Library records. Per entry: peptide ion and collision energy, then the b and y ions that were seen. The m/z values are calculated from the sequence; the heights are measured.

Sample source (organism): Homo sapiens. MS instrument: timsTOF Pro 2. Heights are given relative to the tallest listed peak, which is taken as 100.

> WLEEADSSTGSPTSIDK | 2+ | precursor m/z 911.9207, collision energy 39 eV
558.256[100] [b4]
300.171[95] [b2]
429.213[94] [b3]
660.356[82] [y6]
905.457[62] [y9]
262.140[56] [y2]
1260.538[54] [b12]
1394.628[48] [y14]
744.320[45] [b6]
1523.671[45] [y15]
992.490[40] [y10]
375.224[35] [y3]
629.293[29] [b5]
1265.586[27] [y13]
831.352[22] [b7]
462.256[20] [y4]
1079.521[20] [y11]
1163.485[20] [b11]
1561.702[20] [b15]
747.388[19] [y7]
804.410[11] [y8]
1194.548[10] [y12]
1019.432[9] [b9]
1076.453[9] [b10]

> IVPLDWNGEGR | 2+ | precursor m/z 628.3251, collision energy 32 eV
833.354[100] [y7]
1043.490[66] [y9]
532.247[43] [y5]
310.213[38] [b3]
718.327[35] [y6]
946.438[32] [y8]
418.204[31] [y4]
1142.559[26] [y10]
895.467[23] [b8]

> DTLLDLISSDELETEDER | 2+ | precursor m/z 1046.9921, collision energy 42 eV
784.445[100] [b7]
419.188[89] [y3]
1315.663[80] [b12]
671.361[77] [b6]
558.277[73] [b5]
958.509[63] [b9]
649.279[58] [y5]
778.321[58] [y6]
871.477[54] [b8]
330.166[54] [b3]
1309.539[46] [y11]
1222.507[38] [y10]
443.250[32] [b4]
1135.475[22] [y9]
1444.705[21] [b13]
1422.623[18] [y12]
891.405[10] [y7]
1535.707[10] [y13]
548.231[9] [y4]

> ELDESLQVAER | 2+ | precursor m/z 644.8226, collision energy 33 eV
802.442[100] [y7]
1046.511[96] [y9]
602.326[66] [y5]
474.267[51] [y4]
715.410[47] [y6]
375.199[47] [y3]
931.484[40] [y8]
487.203[13] [b4]
574.235[12] [b5]
304.162[12] [y2]
358.161[9] [b3]
815.378[9] [b7]
687.320[8] [b6]
914.447[6] [b8]
243.134[5] [b2]
1159.595[2] [y10]
1114.526[1] [b10]
985.484[1] [b9]